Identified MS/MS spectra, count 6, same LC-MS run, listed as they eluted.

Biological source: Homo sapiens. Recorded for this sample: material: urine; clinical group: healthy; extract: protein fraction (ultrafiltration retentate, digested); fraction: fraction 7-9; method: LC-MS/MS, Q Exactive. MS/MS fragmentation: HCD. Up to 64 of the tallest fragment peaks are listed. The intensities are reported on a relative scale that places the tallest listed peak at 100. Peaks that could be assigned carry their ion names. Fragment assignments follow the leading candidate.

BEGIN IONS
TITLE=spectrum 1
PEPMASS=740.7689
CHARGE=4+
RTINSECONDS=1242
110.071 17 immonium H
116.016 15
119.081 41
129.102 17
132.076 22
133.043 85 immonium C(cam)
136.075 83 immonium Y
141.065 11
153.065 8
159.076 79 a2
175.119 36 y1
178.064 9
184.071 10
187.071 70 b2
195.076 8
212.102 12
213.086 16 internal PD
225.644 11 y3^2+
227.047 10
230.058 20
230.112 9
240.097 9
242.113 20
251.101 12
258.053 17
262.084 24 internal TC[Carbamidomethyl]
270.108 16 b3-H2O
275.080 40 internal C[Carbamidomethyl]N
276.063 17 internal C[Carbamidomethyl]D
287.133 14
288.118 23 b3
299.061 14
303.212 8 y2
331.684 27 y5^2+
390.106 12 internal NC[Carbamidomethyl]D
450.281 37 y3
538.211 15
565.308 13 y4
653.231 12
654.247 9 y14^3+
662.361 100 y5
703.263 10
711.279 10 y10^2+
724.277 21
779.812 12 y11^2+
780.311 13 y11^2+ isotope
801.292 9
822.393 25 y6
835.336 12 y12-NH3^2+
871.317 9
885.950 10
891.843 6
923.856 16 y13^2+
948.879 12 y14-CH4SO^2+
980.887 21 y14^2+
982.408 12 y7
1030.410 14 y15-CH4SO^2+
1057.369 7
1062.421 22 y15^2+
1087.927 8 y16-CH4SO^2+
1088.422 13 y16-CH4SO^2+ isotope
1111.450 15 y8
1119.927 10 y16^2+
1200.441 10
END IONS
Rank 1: DATC[Carbamidomethyl]NC[Carbamidomethyl]DYNC[Carbamidomethyl]QHYM[Oxidation]EC[Carbamidomethyl]C[Carbamidomethyl]PDFKR (confidence 0.99)
Order taken from the database: D1-A2, C4-C6, C10-Q11, Y13-M14

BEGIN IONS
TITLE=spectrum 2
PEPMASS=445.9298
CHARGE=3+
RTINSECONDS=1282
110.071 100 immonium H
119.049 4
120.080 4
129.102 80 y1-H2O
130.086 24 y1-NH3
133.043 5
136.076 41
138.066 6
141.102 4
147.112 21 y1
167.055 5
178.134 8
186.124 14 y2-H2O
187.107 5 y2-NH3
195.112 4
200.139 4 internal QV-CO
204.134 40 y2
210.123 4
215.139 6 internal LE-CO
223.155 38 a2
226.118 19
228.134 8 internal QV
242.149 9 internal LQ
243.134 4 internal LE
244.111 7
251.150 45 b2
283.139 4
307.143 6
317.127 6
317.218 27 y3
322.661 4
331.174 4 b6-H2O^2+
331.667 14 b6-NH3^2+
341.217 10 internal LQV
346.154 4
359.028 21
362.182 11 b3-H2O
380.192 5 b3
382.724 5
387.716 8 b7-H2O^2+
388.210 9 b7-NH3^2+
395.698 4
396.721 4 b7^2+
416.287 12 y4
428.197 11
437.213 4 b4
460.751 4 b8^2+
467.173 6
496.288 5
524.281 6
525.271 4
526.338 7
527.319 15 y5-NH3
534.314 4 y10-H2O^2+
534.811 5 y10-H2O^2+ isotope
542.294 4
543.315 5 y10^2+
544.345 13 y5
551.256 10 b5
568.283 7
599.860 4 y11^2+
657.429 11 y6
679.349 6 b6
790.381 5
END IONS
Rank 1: HLEGNKLQVLGK (confidence 0.99)
Order taken from the database: none

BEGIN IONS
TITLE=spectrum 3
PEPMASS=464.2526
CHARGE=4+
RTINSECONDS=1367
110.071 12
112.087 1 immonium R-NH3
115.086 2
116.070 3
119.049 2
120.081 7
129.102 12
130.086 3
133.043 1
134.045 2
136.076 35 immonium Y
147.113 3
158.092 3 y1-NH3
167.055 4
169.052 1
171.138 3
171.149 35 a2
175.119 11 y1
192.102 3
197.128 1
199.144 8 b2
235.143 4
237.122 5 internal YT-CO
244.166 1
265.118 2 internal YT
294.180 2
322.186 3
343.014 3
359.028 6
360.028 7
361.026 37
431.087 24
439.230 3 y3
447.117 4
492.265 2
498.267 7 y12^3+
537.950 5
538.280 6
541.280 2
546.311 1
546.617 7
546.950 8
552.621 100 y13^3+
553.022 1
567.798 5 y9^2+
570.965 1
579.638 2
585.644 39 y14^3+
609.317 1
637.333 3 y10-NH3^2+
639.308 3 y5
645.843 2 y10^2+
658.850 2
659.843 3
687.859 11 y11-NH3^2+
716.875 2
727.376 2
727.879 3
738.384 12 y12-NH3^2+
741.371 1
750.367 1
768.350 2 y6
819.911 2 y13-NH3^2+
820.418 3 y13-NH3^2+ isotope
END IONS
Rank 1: VVYTTRPLREAETYR (confidence 0.99)
Order taken from the database: P7-R9, A11-E12, T13-Y14

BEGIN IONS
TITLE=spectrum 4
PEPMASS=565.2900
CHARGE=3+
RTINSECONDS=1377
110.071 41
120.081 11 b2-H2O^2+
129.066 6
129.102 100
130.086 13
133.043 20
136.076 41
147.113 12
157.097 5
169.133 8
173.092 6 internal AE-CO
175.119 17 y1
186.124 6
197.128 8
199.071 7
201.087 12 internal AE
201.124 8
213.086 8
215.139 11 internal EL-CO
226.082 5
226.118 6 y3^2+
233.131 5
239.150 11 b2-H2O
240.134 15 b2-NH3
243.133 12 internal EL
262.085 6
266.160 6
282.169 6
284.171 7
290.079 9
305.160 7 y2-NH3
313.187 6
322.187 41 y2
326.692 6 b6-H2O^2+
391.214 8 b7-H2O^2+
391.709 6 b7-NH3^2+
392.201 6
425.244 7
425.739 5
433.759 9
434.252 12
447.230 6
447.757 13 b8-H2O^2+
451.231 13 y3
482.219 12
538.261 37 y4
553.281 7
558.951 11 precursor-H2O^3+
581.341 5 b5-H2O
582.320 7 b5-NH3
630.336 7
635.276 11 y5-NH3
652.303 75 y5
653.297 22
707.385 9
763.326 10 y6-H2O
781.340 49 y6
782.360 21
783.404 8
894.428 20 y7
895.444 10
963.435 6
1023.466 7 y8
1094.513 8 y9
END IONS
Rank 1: QKDKVAELENSEFR as its M+1 isotope (confidence 0.90)
Order taken from the database: Q1-V5

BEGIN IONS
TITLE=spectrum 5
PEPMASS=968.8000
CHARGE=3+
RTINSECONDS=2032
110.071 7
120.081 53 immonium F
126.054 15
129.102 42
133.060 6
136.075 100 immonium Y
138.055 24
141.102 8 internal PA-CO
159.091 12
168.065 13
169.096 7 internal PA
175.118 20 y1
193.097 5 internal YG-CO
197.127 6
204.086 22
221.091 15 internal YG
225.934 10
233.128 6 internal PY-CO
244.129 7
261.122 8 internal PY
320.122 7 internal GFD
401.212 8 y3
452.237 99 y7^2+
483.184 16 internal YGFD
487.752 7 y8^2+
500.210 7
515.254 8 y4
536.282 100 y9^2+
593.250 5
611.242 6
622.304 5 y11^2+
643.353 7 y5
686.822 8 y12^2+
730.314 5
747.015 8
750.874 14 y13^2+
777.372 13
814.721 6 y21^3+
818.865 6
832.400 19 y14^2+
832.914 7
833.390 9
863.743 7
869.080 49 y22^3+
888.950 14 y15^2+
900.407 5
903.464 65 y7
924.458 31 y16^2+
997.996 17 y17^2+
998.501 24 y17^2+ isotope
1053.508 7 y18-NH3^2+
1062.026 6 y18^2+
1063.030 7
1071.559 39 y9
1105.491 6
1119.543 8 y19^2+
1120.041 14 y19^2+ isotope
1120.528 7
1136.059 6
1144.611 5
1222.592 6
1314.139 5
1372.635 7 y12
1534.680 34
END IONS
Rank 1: [Acetyl]-TRYGFDQFALYKEGDPAPYKNPER (confidence 0.99)
Order taken from the database: T1-R2, G4-F5, G14-D15, P18-Y19, P22-E23

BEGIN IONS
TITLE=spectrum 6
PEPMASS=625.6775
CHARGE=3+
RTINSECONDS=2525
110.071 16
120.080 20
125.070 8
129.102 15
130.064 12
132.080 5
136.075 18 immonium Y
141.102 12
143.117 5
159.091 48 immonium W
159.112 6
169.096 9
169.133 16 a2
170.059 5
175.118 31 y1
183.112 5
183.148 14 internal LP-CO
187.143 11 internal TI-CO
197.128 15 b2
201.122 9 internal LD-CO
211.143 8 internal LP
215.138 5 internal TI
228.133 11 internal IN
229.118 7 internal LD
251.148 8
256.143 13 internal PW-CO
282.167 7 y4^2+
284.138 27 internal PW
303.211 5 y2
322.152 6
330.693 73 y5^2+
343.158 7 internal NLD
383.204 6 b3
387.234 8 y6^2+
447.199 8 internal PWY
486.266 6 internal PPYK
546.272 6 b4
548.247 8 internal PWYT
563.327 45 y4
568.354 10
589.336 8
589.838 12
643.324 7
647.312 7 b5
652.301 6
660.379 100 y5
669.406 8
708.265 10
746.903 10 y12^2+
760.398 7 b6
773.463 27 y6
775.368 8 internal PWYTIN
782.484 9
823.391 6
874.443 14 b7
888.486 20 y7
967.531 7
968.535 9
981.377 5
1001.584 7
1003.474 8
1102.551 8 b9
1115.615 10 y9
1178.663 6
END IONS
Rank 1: VPWYTINLDLPPYKR (confidence 0.98)
Order taken from the database: V1-P2, P12-Y13